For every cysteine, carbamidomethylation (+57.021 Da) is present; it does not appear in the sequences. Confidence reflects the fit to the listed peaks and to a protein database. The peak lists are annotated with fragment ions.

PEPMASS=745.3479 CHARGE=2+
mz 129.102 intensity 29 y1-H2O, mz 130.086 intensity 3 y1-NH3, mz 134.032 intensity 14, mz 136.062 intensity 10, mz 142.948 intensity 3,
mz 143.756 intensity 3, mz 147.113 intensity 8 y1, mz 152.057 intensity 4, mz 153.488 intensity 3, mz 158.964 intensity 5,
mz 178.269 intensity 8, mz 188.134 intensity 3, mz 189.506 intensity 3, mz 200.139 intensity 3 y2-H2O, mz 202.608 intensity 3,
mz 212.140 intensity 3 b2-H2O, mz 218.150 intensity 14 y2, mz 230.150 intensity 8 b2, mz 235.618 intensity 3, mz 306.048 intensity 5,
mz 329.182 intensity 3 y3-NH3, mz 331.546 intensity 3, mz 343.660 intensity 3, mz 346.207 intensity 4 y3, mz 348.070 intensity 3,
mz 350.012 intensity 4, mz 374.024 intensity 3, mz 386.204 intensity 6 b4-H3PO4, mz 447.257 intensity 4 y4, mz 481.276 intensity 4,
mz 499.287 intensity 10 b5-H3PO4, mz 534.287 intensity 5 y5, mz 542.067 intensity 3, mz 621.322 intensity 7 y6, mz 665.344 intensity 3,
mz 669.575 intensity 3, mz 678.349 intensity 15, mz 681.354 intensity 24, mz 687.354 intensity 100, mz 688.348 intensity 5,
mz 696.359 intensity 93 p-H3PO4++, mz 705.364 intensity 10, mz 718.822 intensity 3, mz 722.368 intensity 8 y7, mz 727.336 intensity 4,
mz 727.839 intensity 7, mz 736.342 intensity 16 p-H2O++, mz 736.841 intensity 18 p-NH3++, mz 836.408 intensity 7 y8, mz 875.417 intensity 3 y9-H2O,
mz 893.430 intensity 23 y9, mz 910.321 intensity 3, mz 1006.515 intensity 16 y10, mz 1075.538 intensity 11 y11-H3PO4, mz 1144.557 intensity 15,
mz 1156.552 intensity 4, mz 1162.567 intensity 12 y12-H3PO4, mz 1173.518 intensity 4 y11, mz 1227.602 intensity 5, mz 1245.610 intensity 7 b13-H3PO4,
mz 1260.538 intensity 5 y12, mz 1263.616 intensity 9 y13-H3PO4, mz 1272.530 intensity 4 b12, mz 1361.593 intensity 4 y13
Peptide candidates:
#1 KTSS[+79.9663]LGNTSSTQAK, highly likely
PTMs: phosphorylation on S4 | Formula: C56H101N18O27P | Mass error: -0.6 ppm | Backbone bonds with an ion: 13 of 13 | Measured neutral mass: 1488.681 Da

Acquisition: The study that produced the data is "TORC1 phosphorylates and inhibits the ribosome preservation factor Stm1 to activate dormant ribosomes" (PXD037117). Species in the dataset: Saccharomyces cerevisiae and Homo sapiens. The sample: extract: phosphopeptides (Fe(III)-IMAC enrichment). The spectra were recorded on Orbitrap Fusion Lumos.